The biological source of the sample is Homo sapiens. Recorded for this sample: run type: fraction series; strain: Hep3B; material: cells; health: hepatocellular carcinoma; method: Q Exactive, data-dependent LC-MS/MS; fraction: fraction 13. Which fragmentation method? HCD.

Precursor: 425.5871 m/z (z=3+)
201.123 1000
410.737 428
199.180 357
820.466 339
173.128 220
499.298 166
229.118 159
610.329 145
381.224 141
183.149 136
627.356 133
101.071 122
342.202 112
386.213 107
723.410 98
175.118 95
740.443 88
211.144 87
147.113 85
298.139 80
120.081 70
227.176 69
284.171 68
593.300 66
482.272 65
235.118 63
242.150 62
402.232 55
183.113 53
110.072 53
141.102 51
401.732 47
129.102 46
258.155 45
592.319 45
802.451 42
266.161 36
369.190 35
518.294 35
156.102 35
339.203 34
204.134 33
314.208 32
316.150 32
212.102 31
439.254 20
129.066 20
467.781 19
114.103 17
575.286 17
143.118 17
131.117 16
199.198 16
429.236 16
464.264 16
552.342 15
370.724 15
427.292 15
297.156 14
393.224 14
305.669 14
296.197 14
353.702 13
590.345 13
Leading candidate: LLDIPLQTPHK
Posterior probability: 99%
Molecular formula: C59H99N15O16; Calculated mass: 1273.7394 Da; Precursor error: +0.0 ppm; Backbone bonds with an ion: 9 of 10
Marked peaks:
201.123 1000 = internal LD-CO
410.737 428 = y7++
199.180 357 = a2
820.466 339 = y7
173.128 220 = n/a
499.298 166 = n/a
229.118 159 = internal LD
610.329 145 = y5
381.224 141 = y3
183.149 136 = internal IP-CO
627.356 133 = n/a
101.071 122 = immonium Q
342.202 112 = b3
386.213 107 = n/a
723.410 98 = y6
175.118 95 = n/a
740.443 88 = n/a
211.144 87 = internal IP
147.113 85 = y1
298.139 80 = n/a
120.081 70 = n/a
227.176 69 = b2
284.171 68 = y2
593.300 66 = y5-NH3
482.272 65 = y4
235.118 63 = internal PH
242.150 62 = internal LQ
402.232 55 = n/a
183.113 53 = n/a
110.072 53 = immonium H
141.102 51 = n/a
401.732 47 = y7-H2O++
129.102 46 = y1-H2O
258.155 45 = n/a
592.319 45 = y5-H2O
802.451 42 = y7-H2O
266.161 36 = y2-H2O
369.190 35 = n/a
518.294 35 = n/a
156.102 35 = n/a
339.203 34 = internal PLQ
204.134 33 = n/a
314.208 32 = a3
316.150 32 = n/a
212.102 31 = n/a
439.254 20 = internal LDIP
129.066 20 = n/a
467.781 19 = n/a
114.103 17 = n/a
575.286 17 = n/a
143.118 17 = n/a
131.117 16 = n/a
199.198 16 = n/a
429.236 16 = n/a
464.264 16 = y4-H2O
552.342 15 = b5
370.724 15 = n/a
427.292 15 = n/a
297.156 14 = y5-NH3++
393.224 14 = n/a
305.669 14 = y5++
296.197 14 = n/a
353.702 13 = n/a
590.345 13 = n/a